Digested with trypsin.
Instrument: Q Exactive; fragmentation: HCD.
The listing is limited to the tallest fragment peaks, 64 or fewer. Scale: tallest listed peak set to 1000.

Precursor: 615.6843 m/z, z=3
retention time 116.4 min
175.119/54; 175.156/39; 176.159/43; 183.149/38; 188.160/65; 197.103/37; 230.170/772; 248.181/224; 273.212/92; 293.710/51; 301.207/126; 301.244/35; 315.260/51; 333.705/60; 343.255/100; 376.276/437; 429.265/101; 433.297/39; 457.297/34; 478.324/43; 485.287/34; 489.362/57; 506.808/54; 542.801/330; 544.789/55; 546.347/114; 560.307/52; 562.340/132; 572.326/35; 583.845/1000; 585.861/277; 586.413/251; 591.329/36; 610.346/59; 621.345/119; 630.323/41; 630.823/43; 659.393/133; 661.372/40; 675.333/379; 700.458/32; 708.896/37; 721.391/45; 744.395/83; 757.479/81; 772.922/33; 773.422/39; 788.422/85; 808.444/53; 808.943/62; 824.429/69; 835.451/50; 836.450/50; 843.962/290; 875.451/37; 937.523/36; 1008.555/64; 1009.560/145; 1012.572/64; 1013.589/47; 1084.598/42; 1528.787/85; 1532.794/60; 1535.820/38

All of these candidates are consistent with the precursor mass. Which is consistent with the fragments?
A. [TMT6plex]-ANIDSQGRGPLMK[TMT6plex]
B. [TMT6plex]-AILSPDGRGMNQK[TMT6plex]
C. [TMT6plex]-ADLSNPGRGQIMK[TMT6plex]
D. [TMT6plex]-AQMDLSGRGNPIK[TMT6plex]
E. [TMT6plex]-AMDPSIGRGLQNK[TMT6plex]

Answer: D
b and y ions with a match: 3 for A, 3 for B, 3 for C, 18 for D and 3 for E.

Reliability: secure
Fragment annotation: [(230.170, "whole tag"), (273.212, "a1"), (293.710, "y3++"), (301.207, "b1"), (376.276, "y1"), (429.265, "b2"), (457.297, "y6++"), (489.362, "y2"), (544.789, "b8++"), (560.307, "b3"), (585.861, "y9++"), (586.413, "y3"), (630.323, "b10++"), (630.823, "b10++ isotope"), (675.333, "b4"), (700.458, "y4"), (708.896, "y11++"), (757.479, "y5"), (772.922, "y12++"), (773.422, "y12++ isotope"), (788.422, "b5"), (875.451, "b6")]